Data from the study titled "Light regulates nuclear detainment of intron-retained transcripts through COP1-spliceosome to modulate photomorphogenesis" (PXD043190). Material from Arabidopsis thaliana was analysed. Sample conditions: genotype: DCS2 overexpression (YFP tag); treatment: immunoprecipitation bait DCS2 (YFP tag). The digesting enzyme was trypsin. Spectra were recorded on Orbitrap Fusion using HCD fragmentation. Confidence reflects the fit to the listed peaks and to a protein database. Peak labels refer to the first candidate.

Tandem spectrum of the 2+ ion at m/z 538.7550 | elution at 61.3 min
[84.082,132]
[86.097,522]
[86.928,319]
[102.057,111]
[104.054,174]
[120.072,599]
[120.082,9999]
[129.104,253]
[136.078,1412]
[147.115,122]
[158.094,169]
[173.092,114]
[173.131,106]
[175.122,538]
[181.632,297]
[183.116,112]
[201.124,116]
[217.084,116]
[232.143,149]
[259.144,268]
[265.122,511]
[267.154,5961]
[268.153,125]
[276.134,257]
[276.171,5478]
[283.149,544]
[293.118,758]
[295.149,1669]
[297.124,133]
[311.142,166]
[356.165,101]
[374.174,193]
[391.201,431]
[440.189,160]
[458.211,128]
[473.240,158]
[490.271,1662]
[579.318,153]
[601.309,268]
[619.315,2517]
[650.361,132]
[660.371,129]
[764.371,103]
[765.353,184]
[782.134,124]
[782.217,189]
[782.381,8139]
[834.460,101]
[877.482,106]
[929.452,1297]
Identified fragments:
175.122 → y1 +R
276.171 → y2 +T
391.201 → y3 +D
490.271 → y4 +V
619.315 → y5 +E
782.381 → y6 +Y
929.452 → y7 +F
295.149 → b2 +FF
458.211 → b3 +Y
158.094 → y1-NH3
259.144 → y2-NH3
374.174 → y3-NH3
473.240 → y4-NH3
601.309 → y5-H2O
764.371 → y6-H2O
765.353 → y6-NH3
267.154 → a2
217.084 → internal-DT
265.122 → internal-YE-CO
283.149 → internal-FY-CO
293.118 → internal-YE
311.142 → internal-FY
440.189 → internal-FYE
102.057 → imm(E)
120.082 → imm(F)
136.078 → imm(Y)
Top hit: FFYEVDTR, confident, 99%
Modified residues: none; Error: -1.9 ppm; Matched intensity: 90%; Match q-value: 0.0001; Precursor neutral mass: 1075.495 Da; Order not fixed by the main ion series: none